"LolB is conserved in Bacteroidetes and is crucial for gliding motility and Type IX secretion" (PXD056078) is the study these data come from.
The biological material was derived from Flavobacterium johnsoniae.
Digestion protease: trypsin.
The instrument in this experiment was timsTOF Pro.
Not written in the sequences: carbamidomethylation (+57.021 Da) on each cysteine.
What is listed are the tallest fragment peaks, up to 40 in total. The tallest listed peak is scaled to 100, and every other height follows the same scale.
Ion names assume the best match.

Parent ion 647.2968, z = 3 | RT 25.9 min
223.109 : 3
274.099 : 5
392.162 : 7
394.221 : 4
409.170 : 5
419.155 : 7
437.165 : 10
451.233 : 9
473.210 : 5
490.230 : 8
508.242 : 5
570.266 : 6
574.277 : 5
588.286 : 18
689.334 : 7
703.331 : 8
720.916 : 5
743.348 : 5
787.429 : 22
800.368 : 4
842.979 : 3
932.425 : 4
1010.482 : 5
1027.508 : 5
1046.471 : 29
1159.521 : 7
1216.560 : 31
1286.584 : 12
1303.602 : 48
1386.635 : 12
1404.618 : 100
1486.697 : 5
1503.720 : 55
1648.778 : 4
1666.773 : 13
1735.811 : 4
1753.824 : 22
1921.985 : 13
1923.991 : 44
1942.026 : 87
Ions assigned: b3 (274.099), a4 (409.170), b4-H2O (419.155), b4 (437.165), y3 (451.233), y4 (588.286), y5 (689.334), y13-H2O 2+ (743.348), y6-NH3 (800.368), y7 (932.425), y8 (1046.471), y10 (1216.560), y11-NH3 (1286.584), y11 (1303.602), y12-H2O (1386.635), y13-NH3 (1486.697), y13 (1503.720), y14-H2O (1648.778), y14 (1666.773), y15-H2O (1735.811), y15 (1753.824)
Suggested sequence: GESYVTSGINDQTHFER
ID confidence: secure, 99%
Also possible: -
Modifications: none
Molecular formula: C82H122N24O31
Calculated mass: 1938.8708 Da
Mass error: -1.1 ppm
Protein's organism: Flavobacterium johnsoniae
Order taken from the database: G1-E2, V5-T6, G8-I9, D11-Q12, F15-R17